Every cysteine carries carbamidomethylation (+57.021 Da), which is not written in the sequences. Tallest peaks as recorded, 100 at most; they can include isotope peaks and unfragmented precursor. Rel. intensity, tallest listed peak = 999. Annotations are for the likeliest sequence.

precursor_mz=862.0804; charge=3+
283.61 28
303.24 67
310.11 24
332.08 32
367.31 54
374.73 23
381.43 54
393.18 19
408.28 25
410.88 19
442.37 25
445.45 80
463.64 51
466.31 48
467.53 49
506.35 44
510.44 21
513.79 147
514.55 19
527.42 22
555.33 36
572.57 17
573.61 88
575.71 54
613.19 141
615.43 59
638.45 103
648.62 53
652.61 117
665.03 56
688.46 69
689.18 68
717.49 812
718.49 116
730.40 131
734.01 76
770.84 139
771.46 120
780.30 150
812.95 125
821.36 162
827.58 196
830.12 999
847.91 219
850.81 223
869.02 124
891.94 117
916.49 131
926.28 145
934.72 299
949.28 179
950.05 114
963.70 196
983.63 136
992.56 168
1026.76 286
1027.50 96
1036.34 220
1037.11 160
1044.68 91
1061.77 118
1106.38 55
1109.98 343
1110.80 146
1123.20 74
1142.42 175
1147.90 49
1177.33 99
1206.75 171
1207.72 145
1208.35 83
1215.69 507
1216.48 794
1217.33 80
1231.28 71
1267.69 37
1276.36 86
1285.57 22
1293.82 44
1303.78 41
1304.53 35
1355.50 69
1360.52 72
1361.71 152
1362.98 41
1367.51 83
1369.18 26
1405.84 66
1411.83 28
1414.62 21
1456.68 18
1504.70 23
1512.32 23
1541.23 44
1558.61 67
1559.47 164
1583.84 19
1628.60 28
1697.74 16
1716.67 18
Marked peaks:
303.24 y3 +AGR
717.49 y9
830.12 y10 +L
513.79 y12^2+ +PV
613.19 y14^2+ +PT
1367.51 y15 +E(me)
891.94 y18^2+ +EER
949.28 y19^2+ +D
992.56 y20^2+ +S
1036.34 y21^2+ +S
1109.98 y22^2+ +F
1215.69 y24^2+ +PD
1360.52 b12
1558.61 b14 +PT
780.30 b14^2+
934.72 b17^2+ +PVL
1177.33 b24^2+
983.63 y20-H2O^2+
770.84 b14-H2O^2+
869.02 b16-H2O^2+
718.49 y9 isotope
Likeliest peptide: GPPDFSSDEERE(me)PTPVLGSGAAAAGR
ID confidence: low
Lower-ranked matches: GPPDFSSDEE(me)REPTPVLGSGAAAAGR - very low; GPPDFSSDE(me)EREPTPVLGSGAAAAGR - very low; GPPDFSSDEER(me)EPTPVLGSGAAAAGR - very low
Source protein: Lamina-associated polypeptide 2, isoform alpha (TMPO, P42166) | Position in protein: 61-86 | Precursor neutral mass: 2583.219 Da

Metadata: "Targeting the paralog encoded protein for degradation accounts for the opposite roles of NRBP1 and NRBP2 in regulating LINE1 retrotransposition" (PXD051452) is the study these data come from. The sample originates from Homo sapiens. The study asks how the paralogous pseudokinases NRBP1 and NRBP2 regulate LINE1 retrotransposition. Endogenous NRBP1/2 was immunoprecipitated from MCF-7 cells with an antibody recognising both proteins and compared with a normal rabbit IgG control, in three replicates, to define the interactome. Sample details: strain: MCF-7; material: cells; extract: immunoprecipitate, in-gel trypsin digest. Proteolysis was carried out with trypsin. Fragments were measured at unit resolution, so match them within 0.5 m/z.